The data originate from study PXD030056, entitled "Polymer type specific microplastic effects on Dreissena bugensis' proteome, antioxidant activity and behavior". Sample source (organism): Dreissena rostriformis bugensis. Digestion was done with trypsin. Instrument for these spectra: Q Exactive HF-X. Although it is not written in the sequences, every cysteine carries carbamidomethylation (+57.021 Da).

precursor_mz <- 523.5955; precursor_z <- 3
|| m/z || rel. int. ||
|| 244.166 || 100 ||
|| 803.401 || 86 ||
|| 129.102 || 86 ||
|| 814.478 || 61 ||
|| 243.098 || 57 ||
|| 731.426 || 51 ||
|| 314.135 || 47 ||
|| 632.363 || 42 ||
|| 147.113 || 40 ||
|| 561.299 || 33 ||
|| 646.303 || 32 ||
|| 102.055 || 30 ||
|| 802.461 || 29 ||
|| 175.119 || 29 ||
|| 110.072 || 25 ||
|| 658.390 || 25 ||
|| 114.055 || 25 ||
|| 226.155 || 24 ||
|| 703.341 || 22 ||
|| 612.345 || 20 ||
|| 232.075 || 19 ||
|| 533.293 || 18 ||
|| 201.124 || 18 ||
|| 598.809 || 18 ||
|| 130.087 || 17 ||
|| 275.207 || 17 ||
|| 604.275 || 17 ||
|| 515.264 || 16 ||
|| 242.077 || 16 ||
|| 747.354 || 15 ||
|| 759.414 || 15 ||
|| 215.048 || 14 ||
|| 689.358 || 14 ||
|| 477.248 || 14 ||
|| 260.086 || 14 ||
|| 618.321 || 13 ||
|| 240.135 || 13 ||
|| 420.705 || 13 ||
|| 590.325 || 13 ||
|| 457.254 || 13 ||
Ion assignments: [(102.06, "immonium E"), (110.07, "immonium H"), (129.10, "y1-H2O"), (130.09, "y1-NH3"), (147.11, "y1"), (226.16, "y2-H2O"), (242.08, "b3-H2O"), (244.17, "y2"), (260.09, "b3"), (420.71, "y7 2+"), (477.25, "y8 2+"), (598.81, "y10 2+"), (604.28, "y5"), (703.34, "y6")]
Possible sequences:
  GSDIKDLHVCEAPK 0.99
Elemental formula: C66H109N19O23S
Precursor error: -1.1 ppm
Cleavages seen: 8 of 13
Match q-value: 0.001
Observed mass: 1567.765 Da